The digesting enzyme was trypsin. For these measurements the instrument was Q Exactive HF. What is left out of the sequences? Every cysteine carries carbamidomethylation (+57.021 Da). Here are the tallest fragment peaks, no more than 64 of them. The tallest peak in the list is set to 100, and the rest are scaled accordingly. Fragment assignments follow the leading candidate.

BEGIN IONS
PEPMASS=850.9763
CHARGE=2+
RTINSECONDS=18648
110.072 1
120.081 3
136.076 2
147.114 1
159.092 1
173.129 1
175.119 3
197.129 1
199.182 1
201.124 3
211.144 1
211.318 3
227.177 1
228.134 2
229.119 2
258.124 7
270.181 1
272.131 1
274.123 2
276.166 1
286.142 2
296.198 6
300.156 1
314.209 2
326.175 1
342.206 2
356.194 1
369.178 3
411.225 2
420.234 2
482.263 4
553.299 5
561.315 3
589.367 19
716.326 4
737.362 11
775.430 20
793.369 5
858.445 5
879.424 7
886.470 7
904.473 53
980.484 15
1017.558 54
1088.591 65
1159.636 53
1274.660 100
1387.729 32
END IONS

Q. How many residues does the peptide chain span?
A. A total of 16 residues.

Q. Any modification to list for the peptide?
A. No, nothing to report.

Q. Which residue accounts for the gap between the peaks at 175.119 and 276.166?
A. Taking the difference yields 101.047, in agreement with threonine (T), residue mass 101.048.

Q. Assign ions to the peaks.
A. 173.129 (a2), 175.119 (y1), 199.182 (int(LL-CO)), 201.124 (b2), 227.177 (int(LL)), 229.119 (int(LD)), 276.166 (y2), 296.198 (b3-H2O), 300.156 (int(LDA)), 314.209 (b3), 589.367 (y5), 775.430 (y7), 886.470 (y8-H2O), 904.473 (y8), 1017.558 (y9), 1088.591 (y10), 1159.636 (y11), 1274.660 (y12), 1387.729 (y13)

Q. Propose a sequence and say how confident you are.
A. LSLLDAALEADTLVTR
Match confidence: confident, 99%
Alternatives: none found

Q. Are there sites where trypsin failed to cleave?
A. No missed sites.